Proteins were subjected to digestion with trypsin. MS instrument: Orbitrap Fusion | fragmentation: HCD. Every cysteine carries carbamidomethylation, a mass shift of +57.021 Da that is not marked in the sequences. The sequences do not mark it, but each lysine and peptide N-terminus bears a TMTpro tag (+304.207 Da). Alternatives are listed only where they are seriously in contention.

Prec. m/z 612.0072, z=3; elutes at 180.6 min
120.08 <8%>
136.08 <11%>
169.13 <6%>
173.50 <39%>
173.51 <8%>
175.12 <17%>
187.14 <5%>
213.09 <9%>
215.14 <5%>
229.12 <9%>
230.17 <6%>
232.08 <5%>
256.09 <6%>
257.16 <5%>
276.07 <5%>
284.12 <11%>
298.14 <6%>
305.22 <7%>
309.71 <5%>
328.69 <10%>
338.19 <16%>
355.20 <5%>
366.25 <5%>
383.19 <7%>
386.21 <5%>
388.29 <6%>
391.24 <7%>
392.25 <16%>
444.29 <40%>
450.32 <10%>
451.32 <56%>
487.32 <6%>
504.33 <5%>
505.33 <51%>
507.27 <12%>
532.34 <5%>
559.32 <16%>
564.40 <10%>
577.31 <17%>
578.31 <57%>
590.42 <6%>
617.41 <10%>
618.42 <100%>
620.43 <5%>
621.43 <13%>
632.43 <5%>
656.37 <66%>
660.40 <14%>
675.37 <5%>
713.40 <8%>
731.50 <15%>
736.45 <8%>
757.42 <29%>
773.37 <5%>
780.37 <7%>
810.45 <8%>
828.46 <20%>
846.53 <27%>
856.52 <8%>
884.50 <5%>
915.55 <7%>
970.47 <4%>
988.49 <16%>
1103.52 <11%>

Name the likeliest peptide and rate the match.
SILLDCATPDAVVR
Estimated probability: 99%

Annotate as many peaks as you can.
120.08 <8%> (?)
136.08 <11%> (?)
169.13 <6%> (?)
173.50 <39%> (?)
173.51 <8%> (?)
175.12 <17%> (y1)
187.14 <5%> (?)
213.09 <9%> (int. PD)
215.14 <5%> (?)
229.12 <9%> (int. LD)
230.17 <6%> (?)
232.08 <5%> (int. CA)
256.09 <6%> (?)
257.16 <5%> (y2-NH3)
276.07 <5%> (int. DC)
284.12 <11%> (int. PDA)
298.14 <6%> (?)
305.22 <7%> (cleaved tag)
309.71 <5%> (?)
328.69 <10%> (y6++)
338.19 <16%> (?)
355.20 <5%> (?)
366.25 <5%> (?)
383.19 <7%> (int. PDAV)
386.21 <5%> (?)
388.29 <6%> (?)
391.24 <7%> (?)
392.25 <16%> (b1)
444.29 <40%> (y4)
450.32 <10%> (?)
451.32 <56%> (?)
487.32 <6%> (b2-H2O)
504.33 <5%> (?)
505.33 <51%> (b2)
507.27 <12%> (?)
532.34 <5%> (?)
559.32 <16%> (y5)
564.40 <10%> (?)
577.31 <17%> (?)
578.31 <57%> (?)
590.42 <6%> (a3)
617.41 <10%> (?)
618.42 <100%> (b3)
620.43 <5%> (?)
621.43 <13%> (?)
632.43 <5%> (?)
656.37 <66%> (y6)
660.40 <14%> (?)
675.37 <5%> (?)
713.40 <8%> (?)
731.50 <15%> (b4)
736.45 <8%> (?)
757.42 <29%> (y7)
773.37 <5%> (?)
780.37 <7%> (?)
810.45 <8%> (y8-H2O)
828.46 <20%> (y8)
846.53 <27%> (b5)
856.52 <8%> (?)
884.50 <5%> (?)
915.55 <7%> (?)
970.47 <4%> (y9-H2O)
988.49 <16%> (y9)
1103.52 <11%> (y10)